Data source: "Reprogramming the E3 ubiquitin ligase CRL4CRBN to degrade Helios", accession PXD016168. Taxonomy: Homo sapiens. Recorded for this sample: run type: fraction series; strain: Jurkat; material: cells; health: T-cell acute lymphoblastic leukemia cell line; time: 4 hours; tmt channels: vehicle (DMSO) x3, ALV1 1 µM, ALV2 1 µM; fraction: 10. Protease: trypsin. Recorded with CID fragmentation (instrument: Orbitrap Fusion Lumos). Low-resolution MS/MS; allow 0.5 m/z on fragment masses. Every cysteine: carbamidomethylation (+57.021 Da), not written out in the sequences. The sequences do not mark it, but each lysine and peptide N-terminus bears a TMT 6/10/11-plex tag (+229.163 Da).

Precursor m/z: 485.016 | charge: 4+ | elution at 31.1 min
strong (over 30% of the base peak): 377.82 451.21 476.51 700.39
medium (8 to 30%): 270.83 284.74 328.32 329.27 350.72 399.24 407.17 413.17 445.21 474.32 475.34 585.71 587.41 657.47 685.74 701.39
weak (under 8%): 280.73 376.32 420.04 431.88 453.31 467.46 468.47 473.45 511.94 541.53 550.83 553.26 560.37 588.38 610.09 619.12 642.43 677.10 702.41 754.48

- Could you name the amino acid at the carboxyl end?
  Arginine, written R.

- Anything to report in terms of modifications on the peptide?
  No reportable modification.

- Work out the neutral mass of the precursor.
  1936.035 Da, where the mass equals 4 times (m/z − 1.00728).

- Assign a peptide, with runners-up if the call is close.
  - NSHSLTTEHNLSVLR (almost certain)

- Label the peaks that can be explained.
  451.21 b10^3, 474.32 y4, 685.74 y12^2, 585.71 y10^2, 328.32 b4^2, 413.17 b2-H2O or b9^3, 284.74 b3^2, 587.41 y5, 475.34 y4 isotope, 619.12 b9^2, 420.04 y7^2

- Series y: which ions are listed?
  y4, y5, y7, y10 and y12.